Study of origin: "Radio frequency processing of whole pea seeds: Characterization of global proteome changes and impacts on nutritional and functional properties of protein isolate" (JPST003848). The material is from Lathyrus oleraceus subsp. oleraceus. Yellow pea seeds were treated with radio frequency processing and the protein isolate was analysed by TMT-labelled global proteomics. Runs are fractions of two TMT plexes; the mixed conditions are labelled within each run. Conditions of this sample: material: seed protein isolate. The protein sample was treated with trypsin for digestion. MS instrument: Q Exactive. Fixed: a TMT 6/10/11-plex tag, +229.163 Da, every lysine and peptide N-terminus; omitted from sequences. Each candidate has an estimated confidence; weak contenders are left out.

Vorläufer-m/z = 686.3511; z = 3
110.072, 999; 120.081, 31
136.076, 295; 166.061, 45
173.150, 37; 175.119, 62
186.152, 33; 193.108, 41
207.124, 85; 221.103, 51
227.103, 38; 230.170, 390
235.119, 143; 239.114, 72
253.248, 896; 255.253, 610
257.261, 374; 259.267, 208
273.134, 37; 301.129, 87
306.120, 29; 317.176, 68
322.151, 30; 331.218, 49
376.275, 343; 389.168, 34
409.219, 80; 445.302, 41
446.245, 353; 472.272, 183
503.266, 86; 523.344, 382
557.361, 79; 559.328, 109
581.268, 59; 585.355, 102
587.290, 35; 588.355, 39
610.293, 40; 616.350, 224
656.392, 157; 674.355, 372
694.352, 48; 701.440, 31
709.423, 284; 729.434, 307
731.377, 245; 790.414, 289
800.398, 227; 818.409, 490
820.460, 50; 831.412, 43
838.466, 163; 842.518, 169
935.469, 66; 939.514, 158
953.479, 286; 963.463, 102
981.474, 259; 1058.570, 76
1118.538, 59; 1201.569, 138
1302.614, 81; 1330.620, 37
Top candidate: TDIDGSYHTEWFK
Reliability: 0.99
Other contenders: n/a
Modifications: only the fixed ones | Calculated mass: 2056.0308 Da | Mass error: +0.3 ppm | Cleavages seen: 12 of 12 | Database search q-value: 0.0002 | Taxon: Pisum sativum | Precursor neutral mass: 2056.031 Da | Residues the ladder does not order: none
Fragment matches:
  110.072 imm. H
  120.081 imm. F
  136.076 imm. Y
  221.103 internal HT-H2O
  230.170 whole tag
  239.114 internal HT
  273.134 internal YH-CO
  301.129 internal YH
  331.218 b1+
  376.275 y1+
  446.245 b2+
  523.344 y2+
  559.328 b3+
  610.293 b9++
  674.355 b4+
  709.423 y3+
  731.377 b5+
  790.414 a6+
  800.398 b6-H2O+
  818.409 b6+
  820.460 y4-H2O+
  838.466 y4+
  939.514 y5+
  953.479 a7+
  963.463 b7-H2O+
  981.474 b7+
  1058.570 y6-H2O+
  1118.538 b8+
  1201.569 b9-H2O+
  1330.620 b10-H2O+